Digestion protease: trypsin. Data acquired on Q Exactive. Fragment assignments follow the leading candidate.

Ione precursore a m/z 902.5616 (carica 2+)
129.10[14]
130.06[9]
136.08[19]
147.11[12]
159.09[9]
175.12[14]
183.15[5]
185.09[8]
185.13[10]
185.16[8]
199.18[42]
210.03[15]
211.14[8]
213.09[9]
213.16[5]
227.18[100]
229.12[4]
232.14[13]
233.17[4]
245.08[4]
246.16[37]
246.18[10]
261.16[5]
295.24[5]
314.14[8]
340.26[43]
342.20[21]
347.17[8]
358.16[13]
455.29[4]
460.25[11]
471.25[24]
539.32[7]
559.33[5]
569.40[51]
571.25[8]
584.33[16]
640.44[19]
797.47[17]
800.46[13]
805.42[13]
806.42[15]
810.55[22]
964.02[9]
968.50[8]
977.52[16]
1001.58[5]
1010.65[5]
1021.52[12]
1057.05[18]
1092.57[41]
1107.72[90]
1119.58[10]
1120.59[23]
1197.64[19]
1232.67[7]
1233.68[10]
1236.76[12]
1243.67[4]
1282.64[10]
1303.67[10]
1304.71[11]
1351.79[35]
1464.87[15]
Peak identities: 147.11 y1+ +K, 246.18 y2+ +V, 569.40 y5+ +PLI, 640.44 y6+ +A, 810.55 y8+ +GL, 1010.65 y10+ +SL, 1107.72 y11+ +P, 1236.76 y12+ +E, 1351.79 y13+ +D, 1464.87 y14+ +L, 227.18 b2+ +LL, 340.26 b3+ +L, 129.10 y1-H2O+, 199.18 a2+, 183.15 int. PL-CO, 185.09 int. PS, 185.13 int. LA, 185.16 int. IV-CO, 211.14 int. PL, 213.16 int. IV, 229.12 int. LD, 245.08 int. DE, 314.14 int. EPS, 342.20 int. LLD, 358.16 int. LDE, 455.29 int. LLLD, 471.25 int. LLDE, 539.32 int. PSLGLA
Leading candidate: LLLLDEPSLGLAPLIVK [99%]
Modifications: none | Chemical formula: C86H150N18O23 | Mass error: -1.9 ppm | Explained intensity: 57% | Backbone bonds with an ion: 11 of 16 | Measured neutral mass: 1803.109 Da | Order not shown by the fragments: S8-L9, G10-L11, P13-I15